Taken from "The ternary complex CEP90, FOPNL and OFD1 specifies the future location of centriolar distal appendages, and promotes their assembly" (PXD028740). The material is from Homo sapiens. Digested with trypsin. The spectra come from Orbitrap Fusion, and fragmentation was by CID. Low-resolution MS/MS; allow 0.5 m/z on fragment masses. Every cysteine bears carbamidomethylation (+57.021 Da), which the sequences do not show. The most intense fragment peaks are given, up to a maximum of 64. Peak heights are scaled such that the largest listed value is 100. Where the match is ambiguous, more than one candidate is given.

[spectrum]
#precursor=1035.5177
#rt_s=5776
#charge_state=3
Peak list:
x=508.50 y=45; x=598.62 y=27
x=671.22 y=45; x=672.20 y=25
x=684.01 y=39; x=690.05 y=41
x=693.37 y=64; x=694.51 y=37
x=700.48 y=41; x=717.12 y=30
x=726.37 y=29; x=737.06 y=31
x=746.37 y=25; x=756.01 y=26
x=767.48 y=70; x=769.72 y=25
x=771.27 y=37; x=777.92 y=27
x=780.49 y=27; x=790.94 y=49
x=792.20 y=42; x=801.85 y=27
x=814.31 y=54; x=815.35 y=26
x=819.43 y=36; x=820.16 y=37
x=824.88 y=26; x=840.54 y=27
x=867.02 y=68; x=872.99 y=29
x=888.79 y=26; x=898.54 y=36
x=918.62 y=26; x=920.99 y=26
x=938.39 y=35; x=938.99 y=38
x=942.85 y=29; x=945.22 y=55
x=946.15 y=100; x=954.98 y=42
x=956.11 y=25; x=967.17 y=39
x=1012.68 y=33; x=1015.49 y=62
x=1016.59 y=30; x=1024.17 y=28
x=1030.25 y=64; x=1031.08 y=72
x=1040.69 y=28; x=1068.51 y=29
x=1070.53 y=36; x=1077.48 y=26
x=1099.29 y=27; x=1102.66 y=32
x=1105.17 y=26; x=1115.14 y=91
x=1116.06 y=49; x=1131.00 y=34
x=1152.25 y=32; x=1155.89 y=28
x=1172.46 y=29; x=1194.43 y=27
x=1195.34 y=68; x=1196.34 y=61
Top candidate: LGTPSNM(+15.99)PPNFPYISSPSVSPPTPEPLHK (90%)
PTMs: oxidation on M7
Formula: C141H214N34O43S
Monoisotopic mass: 3103.5325 Da
Precursor mass error: -0.4 ppm
Source protein: Transcription initiation factor TFIID subunit 3 (TAF3, Q5VWG9)
Residues: 479-507
Organism: Homo sapiens
Precursor neutral mass: 3103.531 Da
Explained peaks: 737.06 -> y14 2+, 780.49 -> y15 2+, 814.31 -> b8, 815.35 -> b8 iso1, 918.62 -> y8 or y17 2+, 967.17 -> y18 2+, 1015.49 -> y9, 1016.59 -> y9 iso1, 1040.69 -> y19 2+, 1102.66 -> y10, 1172.46 -> b11, 1194.43 -> y22 2+